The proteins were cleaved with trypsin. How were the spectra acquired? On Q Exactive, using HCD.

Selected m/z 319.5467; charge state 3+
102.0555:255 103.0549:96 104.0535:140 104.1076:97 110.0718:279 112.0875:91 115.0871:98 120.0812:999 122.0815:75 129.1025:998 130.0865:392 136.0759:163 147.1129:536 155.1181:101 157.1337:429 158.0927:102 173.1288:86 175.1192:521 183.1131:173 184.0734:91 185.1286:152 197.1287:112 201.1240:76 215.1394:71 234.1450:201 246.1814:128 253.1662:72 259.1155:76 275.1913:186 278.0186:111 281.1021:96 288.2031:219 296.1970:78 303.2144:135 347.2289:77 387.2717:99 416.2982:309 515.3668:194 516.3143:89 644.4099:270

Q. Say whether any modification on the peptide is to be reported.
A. No, none to report.

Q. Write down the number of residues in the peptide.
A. Residue count: 8.

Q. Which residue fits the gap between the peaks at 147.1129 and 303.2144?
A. For a gap of 156.1015, the match is arginine (R), with residue mass 156.1011.

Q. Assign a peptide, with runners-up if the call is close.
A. KALEVLRK
Confidence: high, 99%

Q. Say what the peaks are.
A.
147.1129 → y1
303.2144 → y2
416.2982 → y3
515.3668 → y4
644.4099 → y5
129.1025 → y1-H2O
130.0865 → y1-NH3
183.1131 → b2-NH3
296.1970 → b3-NH3
102.0555 → imm E
112.0875 → imm R-NH3

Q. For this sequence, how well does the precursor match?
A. Calc. m/z 319.5466, error +0.4 ppm.

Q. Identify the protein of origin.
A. alkaline phosphatase (A0A1I8IPA2), residues 368 to 375; number of other genes with the same peptide: 4.